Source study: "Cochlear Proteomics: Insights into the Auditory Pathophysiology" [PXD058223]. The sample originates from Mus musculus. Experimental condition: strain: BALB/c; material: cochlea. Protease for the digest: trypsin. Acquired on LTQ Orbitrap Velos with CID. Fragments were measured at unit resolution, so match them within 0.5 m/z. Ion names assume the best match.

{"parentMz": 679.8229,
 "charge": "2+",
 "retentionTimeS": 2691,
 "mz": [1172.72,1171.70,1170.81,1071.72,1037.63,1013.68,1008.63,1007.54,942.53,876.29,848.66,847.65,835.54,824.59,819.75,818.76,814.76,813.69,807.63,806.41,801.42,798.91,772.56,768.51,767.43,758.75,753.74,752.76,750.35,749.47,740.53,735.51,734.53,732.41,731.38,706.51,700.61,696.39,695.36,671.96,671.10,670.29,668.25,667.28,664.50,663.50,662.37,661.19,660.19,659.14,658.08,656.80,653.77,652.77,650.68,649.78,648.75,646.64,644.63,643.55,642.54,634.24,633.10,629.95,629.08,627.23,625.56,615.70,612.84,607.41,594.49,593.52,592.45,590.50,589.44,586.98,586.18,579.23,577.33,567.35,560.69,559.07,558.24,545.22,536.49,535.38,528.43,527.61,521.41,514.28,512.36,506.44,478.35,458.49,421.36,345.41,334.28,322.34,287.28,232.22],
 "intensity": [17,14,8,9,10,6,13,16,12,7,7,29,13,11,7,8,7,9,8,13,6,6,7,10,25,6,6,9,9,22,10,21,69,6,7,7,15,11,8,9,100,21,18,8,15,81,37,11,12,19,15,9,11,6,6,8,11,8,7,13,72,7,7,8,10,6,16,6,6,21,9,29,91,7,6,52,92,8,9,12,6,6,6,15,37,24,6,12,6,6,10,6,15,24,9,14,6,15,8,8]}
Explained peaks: y_2 = 322.34, y_3 = 421.36, y_4 = 478.35, y_5 = 535.38, y_6 = 592.45, y_7 = 663.50, y_8 = 734.53, y_9 = 847.65, y_10 = 1007.54, y_11 = 1170.81, y_11^2+ = 586.18, b_4 = 512.36, b_6 = 696.39, b_7 = 767.43, b_8 = 824.59, b_11 = 1037.63, b_3-H2O = 334.28, b_5-H2O = 607.41, b_7-H2O = 749.47, b_8-H2O = 806.41, parent-H2O^2+ = 671.10, y_6 isotope = 593.52, y_7 isotope = 664.50, y_8 isotope = 735.51, b_7-H2O isotope = 750.35, b_7 isotope = 768.51, y_9 isotope = 848.66
Candidate peptides:
1. TSYC(+57.02)LAAGGGVFR - high, 90%
Theoretical neutral mass: 1357.6449 Da
Precursor mass error: -10.0 ppm
Share of listed intensity explained: 47%
Cleavages seen: 10 of 12
Protein: Alpha-tectorin (Tecta, O08523)
Location: 1484-1496
Organism: Mus musculus